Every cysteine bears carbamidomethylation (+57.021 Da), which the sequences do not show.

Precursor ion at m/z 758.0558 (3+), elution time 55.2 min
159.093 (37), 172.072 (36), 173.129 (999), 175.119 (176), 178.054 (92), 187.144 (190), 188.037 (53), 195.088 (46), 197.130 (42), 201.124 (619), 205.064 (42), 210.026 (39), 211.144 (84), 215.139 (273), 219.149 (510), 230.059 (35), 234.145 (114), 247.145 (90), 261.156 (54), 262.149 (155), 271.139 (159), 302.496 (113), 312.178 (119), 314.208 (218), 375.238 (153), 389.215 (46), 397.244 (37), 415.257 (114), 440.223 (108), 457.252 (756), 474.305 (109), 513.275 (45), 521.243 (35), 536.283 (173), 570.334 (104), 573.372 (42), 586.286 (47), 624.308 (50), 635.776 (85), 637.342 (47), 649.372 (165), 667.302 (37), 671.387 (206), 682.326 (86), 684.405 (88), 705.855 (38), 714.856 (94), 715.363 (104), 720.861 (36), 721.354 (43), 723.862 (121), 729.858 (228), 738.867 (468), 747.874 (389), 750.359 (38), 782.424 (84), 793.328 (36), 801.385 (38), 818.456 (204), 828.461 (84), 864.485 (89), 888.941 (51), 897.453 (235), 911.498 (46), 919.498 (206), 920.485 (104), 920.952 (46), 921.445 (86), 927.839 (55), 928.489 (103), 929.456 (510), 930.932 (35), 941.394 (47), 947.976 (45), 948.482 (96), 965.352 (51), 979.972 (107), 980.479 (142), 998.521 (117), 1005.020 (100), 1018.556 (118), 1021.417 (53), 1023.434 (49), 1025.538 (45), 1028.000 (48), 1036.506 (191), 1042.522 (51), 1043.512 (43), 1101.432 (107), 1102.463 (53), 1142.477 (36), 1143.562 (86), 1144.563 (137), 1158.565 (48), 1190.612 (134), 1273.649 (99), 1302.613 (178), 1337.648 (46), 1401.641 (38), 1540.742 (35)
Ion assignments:
ion	m/z
y1 +R	175.119
y4 +PAN	457.252
y5 +I	570.334
y6 +T	671.387
y7 +F	818.456
y8 +T	919.498
y9 +V	1018.556
y11 +GN(deam)	1190.612
y12 +M(ox)	1337.648
y17^2	929.456
y18^2 +T	979.972
y19^2 +L	1036.506
b2 +TV	201.124
b3 +L	314.208
b4 +T	415.257
b7 +PAT	684.405
b15^2	801.385
y4-NH3	440.223
y12-CH4SO	1273.649
y17-CH4SO^2	897.453
y17-NH3^2	920.952
y19-NH3^2	1028.000
b4-H2O	397.244
b18-H2O^2	947.976
b18-NH3^2	948.482
a2	173.129
LT-CO internal	187.144
LT-H2O internal	197.130
M(ox)G internal	205.064
IP internal	211.144
LT internal	215.139
PATNH internal	521.243
y18^2 iso1	980.479
Proposed sequence: TVLTPATNHM(ox)GN(deam)VTFTIPANR
Probability: 95%
Molecular formula: C98H158N28O32S
Calculated monoisotopic mass: 2271.1318 Da
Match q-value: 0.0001
From protein: Complement C3 (C3, P01024)
Position in protein: 74-94

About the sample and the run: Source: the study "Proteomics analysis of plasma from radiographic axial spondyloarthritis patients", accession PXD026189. Species of origin: Homo sapiens. Sample conditions: material: depleted plasma; time: baseline; treatment: none (pre-treatment); clinical group: axial spondyloarthritis, responder. Protease: trypsin. What were the spectra measured on? Q Exactive HF.